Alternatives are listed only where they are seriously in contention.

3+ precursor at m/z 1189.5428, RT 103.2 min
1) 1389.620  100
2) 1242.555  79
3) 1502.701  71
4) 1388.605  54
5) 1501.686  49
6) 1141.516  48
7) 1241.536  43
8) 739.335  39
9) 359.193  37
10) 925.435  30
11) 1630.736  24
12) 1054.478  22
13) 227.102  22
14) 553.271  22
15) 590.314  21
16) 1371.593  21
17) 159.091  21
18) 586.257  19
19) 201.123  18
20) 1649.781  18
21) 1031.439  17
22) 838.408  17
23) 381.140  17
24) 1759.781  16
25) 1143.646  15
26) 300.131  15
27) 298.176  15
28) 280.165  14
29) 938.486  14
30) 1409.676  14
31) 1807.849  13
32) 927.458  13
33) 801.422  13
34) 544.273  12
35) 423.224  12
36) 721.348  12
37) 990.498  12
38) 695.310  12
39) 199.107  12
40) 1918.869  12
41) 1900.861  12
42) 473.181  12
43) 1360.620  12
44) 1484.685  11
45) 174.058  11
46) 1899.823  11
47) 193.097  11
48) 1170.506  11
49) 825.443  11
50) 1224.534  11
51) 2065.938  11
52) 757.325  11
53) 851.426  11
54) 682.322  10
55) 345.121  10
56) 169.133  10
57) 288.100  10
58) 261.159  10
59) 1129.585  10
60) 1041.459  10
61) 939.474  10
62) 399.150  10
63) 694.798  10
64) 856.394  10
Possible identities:
1) (+42.01)-MNGQLNGFHEAFIEEGTFLFTSESVGEGHPDK	confident
Modified residues: acetylation on the N-terminus; Molecular formula: C158H228N40O53S; Calculated monoisotopic mass: 3565.6096 Da; Precursor error: -0.9 ppm; Bonds covered: 25 of 31; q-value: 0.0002; Observed mass: 3565.607 Da
Interpreted peaks: 1389.62 is y13, 1242.56 is y12, 1502.70 is y14, 1388.61 is b12, 1501.69 is b13, 1141.52 is y11, 1241.54 is b11, 739.34 is y7, 359.19 is y3, 925.44 is y9, 1630.74 is b14, 1054.48 is y10, 553.27 is y5, 1371.59 is b12-NH3, 586.26 is b5, 1649.78 is y15, 838.41 is y8, 1759.78 is b15, 300.13 is internal-NGQ, 1807.85 is y17, 695.31 is y13++, 1918.87 is y18-H2O, 473.18 is b4, 1484.69 is b13-NH3, 174.06 is b1, 1899.82 is b17-H2O, 1170.51 is b10, 2065.94 is y19, 757.33 is b7, 682.32 is y6, 345.12 is b3, 288.10 is b2, 261.16 is internal-FI, 1041.46 is b9, 694.80 is b12++

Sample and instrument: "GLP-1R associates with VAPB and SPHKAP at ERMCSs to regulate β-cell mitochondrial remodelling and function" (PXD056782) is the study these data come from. The sample was prepared from Rattus norvegicus. Digested with trypsin. Measured on Q Exactive (HCD).